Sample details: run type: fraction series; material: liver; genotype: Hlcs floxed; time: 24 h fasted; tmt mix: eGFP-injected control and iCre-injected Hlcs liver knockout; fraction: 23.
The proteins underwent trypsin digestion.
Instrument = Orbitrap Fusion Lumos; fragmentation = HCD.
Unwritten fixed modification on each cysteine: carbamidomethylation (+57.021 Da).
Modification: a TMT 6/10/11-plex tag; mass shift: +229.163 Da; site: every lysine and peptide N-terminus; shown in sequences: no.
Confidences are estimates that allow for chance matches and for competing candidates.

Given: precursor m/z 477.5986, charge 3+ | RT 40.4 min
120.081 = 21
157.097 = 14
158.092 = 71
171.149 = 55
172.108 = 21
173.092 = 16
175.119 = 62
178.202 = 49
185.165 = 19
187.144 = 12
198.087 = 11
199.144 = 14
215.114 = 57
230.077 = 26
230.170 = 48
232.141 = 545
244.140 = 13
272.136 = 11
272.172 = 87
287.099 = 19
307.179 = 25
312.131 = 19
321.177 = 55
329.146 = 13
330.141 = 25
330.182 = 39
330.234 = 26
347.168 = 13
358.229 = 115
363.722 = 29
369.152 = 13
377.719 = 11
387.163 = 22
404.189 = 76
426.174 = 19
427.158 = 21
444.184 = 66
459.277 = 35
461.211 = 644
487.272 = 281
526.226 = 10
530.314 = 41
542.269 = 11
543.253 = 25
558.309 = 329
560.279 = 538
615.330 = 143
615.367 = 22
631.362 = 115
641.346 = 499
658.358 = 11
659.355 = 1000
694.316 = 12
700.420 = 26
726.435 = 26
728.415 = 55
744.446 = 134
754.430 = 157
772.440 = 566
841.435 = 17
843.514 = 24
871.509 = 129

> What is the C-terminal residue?
Arginine (R).

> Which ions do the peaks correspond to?
m/z 175.119: y1 +R
m/z 232.141: y2 +G
m/z 347.168: y3 +D
m/z 404.189: y4 +G
m/z 461.211: y5 +G
m/z 560.279: y6 +V
m/z 358.229: b1 +Q
m/z 487.272: b2 +E
m/z 558.309: b3 +A
m/z 659.355: b4 +T
m/z 772.440: b5 +L
m/z 871.509: b6 +V
m/z 158.092: y1-NH3
m/z 215.114: y2-NH3
m/z 330.141: y3-NH3
m/z 387.163: y4-NH3
m/z 444.184: y5-NH3
m/z 542.269: y6-H2O
m/z 543.253: y6-NH3
m/z 641.346: b4-H2O
m/z 754.430: b5-H2O
m/z 330.234: a1
m/z 459.277: a2
m/z 530.314: a3
m/z 631.362: a4
m/z 744.446: a5
m/z 843.514: a6
m/z 157.097: int. VG
m/z 171.149: int. VV-CO
m/z 173.092: int. AT
m/z 199.144: int. VV
m/z 230.077: int. GGD
m/z 287.099: int. GGDG
m/z 329.146: int. VGGD
m/z 230.170: intact tag

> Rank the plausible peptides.
QEATLVVGGDGR, probability 99%

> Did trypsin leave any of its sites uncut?
No site was missed.